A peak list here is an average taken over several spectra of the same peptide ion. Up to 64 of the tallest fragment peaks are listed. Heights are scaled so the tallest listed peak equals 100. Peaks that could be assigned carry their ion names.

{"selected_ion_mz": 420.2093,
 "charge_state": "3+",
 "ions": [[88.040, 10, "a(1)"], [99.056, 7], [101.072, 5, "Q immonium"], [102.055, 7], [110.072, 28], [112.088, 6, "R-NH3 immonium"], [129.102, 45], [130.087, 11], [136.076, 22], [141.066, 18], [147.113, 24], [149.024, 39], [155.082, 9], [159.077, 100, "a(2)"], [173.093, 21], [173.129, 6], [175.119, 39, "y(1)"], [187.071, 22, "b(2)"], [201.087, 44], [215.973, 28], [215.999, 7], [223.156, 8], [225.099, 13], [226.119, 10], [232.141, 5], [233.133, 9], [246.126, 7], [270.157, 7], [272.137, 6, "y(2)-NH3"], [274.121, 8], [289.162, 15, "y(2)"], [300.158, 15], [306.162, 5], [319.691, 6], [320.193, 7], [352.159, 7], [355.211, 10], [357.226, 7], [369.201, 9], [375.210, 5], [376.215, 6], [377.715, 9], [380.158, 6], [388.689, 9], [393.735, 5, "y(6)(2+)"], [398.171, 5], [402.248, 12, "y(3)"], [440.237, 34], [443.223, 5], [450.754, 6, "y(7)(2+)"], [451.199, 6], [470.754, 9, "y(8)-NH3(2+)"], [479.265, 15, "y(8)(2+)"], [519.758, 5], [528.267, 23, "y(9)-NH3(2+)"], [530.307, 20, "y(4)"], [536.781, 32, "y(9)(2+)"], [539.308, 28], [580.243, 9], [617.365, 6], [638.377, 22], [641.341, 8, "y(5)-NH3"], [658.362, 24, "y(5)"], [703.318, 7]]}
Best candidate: DAN(+0.98)GNKQQINR
Confidence: very strong, 99%
Could also be: -
Formula: C49H83N19O20; Theoretical neutral mass: 1257.6062 Da; Source protein: Uncharacterized lipoprotein YgdI (ygdI, P65292); Location: 54-64; Taxon: Escherichia coli

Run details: Species sampled: Escherichia coli. The spectra were recorded with HCD fragmentation.